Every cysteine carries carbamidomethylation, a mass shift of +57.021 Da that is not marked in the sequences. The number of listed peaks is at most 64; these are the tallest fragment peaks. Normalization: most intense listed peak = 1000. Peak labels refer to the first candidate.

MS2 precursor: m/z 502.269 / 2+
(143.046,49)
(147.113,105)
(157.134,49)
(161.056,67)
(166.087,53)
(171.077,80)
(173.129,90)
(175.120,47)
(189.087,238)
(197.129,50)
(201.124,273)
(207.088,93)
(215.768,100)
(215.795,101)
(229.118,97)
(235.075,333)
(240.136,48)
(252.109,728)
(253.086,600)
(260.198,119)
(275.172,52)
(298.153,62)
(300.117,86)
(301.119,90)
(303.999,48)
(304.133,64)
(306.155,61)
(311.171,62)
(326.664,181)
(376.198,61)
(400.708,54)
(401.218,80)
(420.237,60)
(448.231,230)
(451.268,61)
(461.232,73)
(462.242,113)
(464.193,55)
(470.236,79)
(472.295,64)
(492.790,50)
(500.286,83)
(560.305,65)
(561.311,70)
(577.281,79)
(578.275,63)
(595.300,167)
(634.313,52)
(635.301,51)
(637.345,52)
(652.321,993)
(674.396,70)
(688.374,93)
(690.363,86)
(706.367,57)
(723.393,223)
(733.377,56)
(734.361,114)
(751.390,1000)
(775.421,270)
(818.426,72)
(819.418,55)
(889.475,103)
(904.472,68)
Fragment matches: y_1 at 147.113 | y_2 at 260.198 | y_7 at 775.421 | y_8 at 904.472 | b_2 at 229.118 | a_2 at 201.124
ID: VESLEADIK
Posterior probability: 90%
Alternatives: none in contention
PTMs: none; Calculated mass: 1002.5233 Da; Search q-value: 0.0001; Protein match: Golgin A4 (GOLGA4, A0A3Q1N365); Position in protein: 827-835; Order not shown by the fragments: S3-D7
Probable co-eluting peptide: HNPVFGVM[+15.9949]S, 2+, precursor 502.24. Ions: b_2 at 252.109 | y_2 at 253.086 | b_4 at 448.231 | b_5 at 595.300 | b_6 at 652.321 | b_7 at 751.390

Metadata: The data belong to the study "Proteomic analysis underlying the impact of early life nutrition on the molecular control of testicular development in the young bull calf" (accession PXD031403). Source organism: Bos taurus. Sample conditions: material: testes parenchyma. The peptides result from digestion with trypsin. Fragmentation was carried out by HCD, with Q Exactive as the instrument.